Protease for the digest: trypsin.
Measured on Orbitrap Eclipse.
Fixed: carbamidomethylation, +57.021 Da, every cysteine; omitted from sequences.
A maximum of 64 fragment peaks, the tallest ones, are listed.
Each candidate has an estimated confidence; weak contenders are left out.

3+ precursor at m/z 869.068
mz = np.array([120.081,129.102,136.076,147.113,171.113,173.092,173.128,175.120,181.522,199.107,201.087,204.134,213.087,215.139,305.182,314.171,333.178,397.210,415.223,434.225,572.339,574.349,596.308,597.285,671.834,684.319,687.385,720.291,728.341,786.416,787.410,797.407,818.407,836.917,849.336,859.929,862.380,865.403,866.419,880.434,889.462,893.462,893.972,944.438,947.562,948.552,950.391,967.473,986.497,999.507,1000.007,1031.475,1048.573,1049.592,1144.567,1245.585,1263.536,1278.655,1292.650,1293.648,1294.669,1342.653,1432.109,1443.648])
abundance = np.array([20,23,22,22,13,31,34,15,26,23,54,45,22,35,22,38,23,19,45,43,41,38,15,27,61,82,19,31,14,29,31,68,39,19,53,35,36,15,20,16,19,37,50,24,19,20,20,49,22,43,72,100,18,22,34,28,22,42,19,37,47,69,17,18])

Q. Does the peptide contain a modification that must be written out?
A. The answer is yes: oxidation on M8 and oxidation on M17.

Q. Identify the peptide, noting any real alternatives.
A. AELTPSTM(ox)SAEEPTLSM(ox)LSYTEGK
Chance of being right: 0.99

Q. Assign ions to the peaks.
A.
* 129.102 = y1-H2O
* 136.076 = Y immonium
* 147.113 = y1
* 171.113 = internal TP-CO
* 173.092 = a2
* 199.107 = internal TP
* 201.087 = b2
* 204.134 = y2
* 215.139 = internal LT
* 314.171 = b3
* 333.178 = y3
* 397.210 = b4-H2O
* 415.223 = b4
* 434.225 = y4
* 597.285 = y5
* 671.834 = y12 2+
* 684.319 = y6
* 797.407 = y7
* 944.438 = y8
* 967.473 = y9-CH4SO
* 1031.475 = y9
* 1144.567 = y10
* 1245.585 = y11
* 1263.536 = b12
* 1278.655 = y12-CH4SO
* 1342.653 = y12
* 1443.648 = b14-H2O

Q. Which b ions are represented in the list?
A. b2, b3, b4 and b12.

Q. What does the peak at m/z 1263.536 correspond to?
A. The ion b12 gives the peak at m/z 1263.536; it corresponds to the first 12 residues (AELTPSTMSAEE), charge 1+.

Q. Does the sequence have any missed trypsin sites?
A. Zero.